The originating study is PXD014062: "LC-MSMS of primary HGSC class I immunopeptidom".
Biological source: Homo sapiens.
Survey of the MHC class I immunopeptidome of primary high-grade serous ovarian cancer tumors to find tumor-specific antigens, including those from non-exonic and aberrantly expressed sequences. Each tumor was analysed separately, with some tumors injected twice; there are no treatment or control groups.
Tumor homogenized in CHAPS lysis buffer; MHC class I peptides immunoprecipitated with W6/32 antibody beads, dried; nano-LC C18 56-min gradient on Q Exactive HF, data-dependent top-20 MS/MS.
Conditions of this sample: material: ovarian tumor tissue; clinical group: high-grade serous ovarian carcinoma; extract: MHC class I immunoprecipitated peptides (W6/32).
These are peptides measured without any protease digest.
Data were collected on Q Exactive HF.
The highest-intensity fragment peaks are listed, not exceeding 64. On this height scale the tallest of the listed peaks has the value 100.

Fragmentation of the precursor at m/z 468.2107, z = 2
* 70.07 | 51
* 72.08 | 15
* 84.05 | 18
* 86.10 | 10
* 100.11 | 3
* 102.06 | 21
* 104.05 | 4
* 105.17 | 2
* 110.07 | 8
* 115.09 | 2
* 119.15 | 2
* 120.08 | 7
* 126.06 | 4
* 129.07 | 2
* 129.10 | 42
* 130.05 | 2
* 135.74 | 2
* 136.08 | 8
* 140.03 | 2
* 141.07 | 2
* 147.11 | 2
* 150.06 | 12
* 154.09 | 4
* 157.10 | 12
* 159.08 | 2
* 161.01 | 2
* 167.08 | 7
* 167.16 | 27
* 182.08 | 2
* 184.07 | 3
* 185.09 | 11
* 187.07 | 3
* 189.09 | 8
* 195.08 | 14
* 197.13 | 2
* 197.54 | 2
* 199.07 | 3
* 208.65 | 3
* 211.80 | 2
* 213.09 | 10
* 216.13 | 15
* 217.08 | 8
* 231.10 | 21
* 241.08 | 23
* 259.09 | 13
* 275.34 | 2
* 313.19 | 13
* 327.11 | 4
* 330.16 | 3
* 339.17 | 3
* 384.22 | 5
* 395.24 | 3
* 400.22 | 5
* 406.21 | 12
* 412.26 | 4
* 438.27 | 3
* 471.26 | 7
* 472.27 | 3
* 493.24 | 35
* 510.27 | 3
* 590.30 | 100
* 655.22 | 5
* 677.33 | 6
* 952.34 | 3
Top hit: EESPSKAGM
Posterior probability: 99%
Alternative assignments: none found
Chemical formula: C37H62N10O16S
Explained intensity: 65%
Cleavages seen: 5 of 8
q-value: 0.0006
Measured neutral mass: 934.407 Da
Peak annotations:
70.07 immonium P
84.05 immonium E-18
102.06 a1
104.05 immonium M
129.07 int. AG
150.06 y1
157.10 int. SP-28
167.08 int. SP-18
185.09 int. SP
189.09 int. ES-28
199.07 int. ES-18
216.13 int. SK
217.08 int. ES
231.10 a2
241.08 b2-18
259.09 b2
313.19 int. PSK
330.16 y7-18(2+)
339.17 y7(2+)
384.22 int. PSKA
400.22 int. SPSK
406.21 y4
493.24 y5
590.30 y6
677.33 y7